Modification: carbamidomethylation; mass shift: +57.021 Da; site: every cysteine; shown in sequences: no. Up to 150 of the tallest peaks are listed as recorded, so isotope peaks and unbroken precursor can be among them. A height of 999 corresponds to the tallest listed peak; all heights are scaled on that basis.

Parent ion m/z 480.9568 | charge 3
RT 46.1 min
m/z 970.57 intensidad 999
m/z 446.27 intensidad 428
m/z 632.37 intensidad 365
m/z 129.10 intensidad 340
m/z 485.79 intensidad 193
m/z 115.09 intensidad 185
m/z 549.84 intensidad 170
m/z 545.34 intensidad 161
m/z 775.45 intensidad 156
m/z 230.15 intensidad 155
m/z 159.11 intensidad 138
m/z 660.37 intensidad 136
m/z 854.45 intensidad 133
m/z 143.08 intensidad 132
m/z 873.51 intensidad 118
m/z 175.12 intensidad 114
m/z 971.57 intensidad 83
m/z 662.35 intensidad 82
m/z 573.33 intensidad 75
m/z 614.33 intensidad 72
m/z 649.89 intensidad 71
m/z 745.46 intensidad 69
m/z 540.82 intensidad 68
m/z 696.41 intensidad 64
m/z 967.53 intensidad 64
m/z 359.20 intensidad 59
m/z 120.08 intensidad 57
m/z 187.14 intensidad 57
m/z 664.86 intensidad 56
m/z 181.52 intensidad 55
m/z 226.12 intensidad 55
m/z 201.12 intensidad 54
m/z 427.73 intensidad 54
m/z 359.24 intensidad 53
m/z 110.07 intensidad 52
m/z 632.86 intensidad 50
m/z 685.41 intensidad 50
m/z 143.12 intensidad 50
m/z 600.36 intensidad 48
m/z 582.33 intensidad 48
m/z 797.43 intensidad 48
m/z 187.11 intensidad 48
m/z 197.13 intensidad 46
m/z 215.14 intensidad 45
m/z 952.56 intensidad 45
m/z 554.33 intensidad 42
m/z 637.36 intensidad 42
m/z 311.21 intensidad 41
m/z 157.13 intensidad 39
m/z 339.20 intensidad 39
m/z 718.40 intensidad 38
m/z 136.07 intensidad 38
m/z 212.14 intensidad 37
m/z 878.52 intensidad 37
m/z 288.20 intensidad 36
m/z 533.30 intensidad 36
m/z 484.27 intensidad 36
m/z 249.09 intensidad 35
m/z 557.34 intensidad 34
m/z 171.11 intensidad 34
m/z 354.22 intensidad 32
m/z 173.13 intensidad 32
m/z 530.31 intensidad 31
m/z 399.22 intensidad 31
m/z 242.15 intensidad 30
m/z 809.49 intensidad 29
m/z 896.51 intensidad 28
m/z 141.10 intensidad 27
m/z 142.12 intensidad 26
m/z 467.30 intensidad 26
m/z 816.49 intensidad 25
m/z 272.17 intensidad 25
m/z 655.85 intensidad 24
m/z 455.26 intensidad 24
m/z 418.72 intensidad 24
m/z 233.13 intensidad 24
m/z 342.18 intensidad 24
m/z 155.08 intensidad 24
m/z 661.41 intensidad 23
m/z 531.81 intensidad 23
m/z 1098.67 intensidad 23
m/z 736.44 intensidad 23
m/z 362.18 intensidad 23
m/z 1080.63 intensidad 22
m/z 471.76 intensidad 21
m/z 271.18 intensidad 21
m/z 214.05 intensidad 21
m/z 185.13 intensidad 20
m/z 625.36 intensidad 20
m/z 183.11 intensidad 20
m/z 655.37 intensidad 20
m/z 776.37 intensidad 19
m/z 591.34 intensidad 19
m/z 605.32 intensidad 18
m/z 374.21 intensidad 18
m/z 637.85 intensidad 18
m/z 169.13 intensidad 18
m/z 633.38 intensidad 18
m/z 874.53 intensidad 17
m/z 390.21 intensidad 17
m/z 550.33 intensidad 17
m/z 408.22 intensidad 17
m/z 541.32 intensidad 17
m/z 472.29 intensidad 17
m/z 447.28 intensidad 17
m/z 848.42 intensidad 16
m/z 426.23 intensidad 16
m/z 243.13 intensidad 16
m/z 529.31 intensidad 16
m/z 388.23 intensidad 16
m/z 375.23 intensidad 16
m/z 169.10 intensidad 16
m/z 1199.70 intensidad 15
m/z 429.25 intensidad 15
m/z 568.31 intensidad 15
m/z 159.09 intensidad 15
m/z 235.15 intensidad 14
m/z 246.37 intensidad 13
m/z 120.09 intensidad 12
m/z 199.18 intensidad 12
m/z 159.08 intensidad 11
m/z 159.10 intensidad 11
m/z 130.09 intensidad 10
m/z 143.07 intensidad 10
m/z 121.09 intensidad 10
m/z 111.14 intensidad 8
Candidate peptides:
1. AAVTKPGALSVSALR (very strong, 99%)
Modified residues: none
Calculated mass: 1439.8460 Da
Precursor mass error: +1.8 ppm
Share of listed intensity explained: 61%
Backbone bonds with an ion: 14 of 14
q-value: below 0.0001
Species: Toxoplasma gondii
Ions assigned:
m/z 175.12: y1
m/z 288.20: y2
m/z 359.24: y3
m/z 446.27: y4
m/z 545.34: y5
m/z 632.37: y6
m/z 745.46: y7
m/z 816.49: y8
m/z 873.51: y9
m/z 970.57: y10
m/z 485.79: y10^2+
m/z 1098.67: y11
m/z 549.84: y11^2+
m/z 1199.70: y12
m/z 600.36: y12^2+
m/z 649.89: y13^2+
m/z 685.41: y14^2+
m/z 143.08: b2
m/z 242.15: b3
m/z 625.36: b7
m/z 696.41: b8
m/z 809.49: b9
m/z 896.51: b10
m/z 271.18: y2-NH3
m/z 429.25: y4-NH3
m/z 952.56: y10-H2O
m/z 878.52: b10-H2O
m/z 533.30: b12-NH3^2+
m/z 115.09: a2
m/z 143.12: AV-CO internal
m/z 155.08: PG internal
m/z 157.13: AL-CO internal
m/z 159.08: SA internal
m/z 159.11: SV-CO internal
m/z 169.10: SV-H2O internal
m/z 171.11: AV internal
m/z 173.13: VT-CO internal
m/z 183.11: VT-H2O internal
m/z 185.13: AL internal
m/z 187.11: SV internal
m/z 201.12: VT internal
m/z 212.14: TK-H2O internal
m/z 226.12: PGA internal
m/z 230.15: TK internal
m/z 339.20: PGAL internal
m/z 354.22: KPGA internal
m/z 447.28: y4 isotope
m/z 550.33: y11^2+ isotope
m/z 633.38: y6 isotope
m/z 971.57: y10 isotope
Probable co-eluting peptide: LTM(+15.99)LLGHSTLPSR (3+), giving b2 215.14, y3 359.20, b3 362.18, y4 472.29, y5 573.33, y6 660.37, y8 854.45, y9 967.53

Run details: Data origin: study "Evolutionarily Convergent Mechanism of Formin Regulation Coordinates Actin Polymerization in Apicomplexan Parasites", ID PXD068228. Sampled organism(s): Toxoplasma gondii ME49. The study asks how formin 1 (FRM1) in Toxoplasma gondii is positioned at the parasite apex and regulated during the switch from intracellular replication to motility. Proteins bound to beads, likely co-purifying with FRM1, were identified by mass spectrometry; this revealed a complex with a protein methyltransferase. Conditions of this sample: strain: ME49; extract: in-gel tryptic digest. The peptides come from proteins digested with trypsin. The measurements were made on Orbitrap Eclipse.